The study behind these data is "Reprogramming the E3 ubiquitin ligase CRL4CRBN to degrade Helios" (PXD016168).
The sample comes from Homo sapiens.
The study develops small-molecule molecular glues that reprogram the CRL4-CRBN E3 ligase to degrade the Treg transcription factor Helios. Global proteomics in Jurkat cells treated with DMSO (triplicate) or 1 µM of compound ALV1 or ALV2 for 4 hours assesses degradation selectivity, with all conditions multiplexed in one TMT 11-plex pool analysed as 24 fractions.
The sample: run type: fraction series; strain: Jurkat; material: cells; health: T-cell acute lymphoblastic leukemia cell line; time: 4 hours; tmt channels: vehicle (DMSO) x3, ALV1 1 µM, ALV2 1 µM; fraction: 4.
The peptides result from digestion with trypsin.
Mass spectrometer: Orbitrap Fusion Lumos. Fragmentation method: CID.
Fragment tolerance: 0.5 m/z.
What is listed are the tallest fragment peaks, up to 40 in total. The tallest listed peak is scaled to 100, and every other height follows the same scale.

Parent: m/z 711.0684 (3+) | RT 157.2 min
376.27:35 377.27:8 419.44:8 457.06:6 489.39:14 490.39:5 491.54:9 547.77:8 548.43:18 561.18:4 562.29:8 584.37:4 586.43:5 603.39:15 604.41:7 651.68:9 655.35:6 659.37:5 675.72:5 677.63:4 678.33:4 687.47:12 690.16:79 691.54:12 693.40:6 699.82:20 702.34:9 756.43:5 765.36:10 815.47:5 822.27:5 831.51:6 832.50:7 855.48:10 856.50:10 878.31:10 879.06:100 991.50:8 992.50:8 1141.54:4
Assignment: [TMT6plex]-APSVATVGS[Formyl]IC[Carbamidomethyl]DLNLK[TMT6plex] (probable, 85%); alternatively other (unlikely, 15%)
Mods: a TMT 6/10/11-plex tag on the N-terminus, formylation on S9, carbamidomethylation on C11 and a TMT 6/10/11-plex tag on K16; Formula: C87[13C]8H161N21[15N]2O29S; Precursor mass error: +3.4 ppm; Intensity explained: 33%; Backbone bonds with an ion: 9 of 15; Protein: Filamin-B (FLNB, O75369); Location: 2105-2120; Organism: Homo sapiens; Neutral mass: 2130.183 Da
Labelled peaks:
ion	m/z
y1 +K[TMT6plex]	376.27
y2 +L	489.39
y3 +N	603.39
y5 +DL	831.51
y6 +C[Carbamidomethyl]	991.50
b4	584.37
b5 +A	655.35
b6 +T	756.43
b7 +V	855.48
b15^2	878.31
y3-NH3	586.43
b12-H2O^2 or b12-NH3^2	699.82
b13^2 or y12-H2O^2	765.36
y1 iso1	377.27
y2 iso1	490.39
y3 iso1	604.41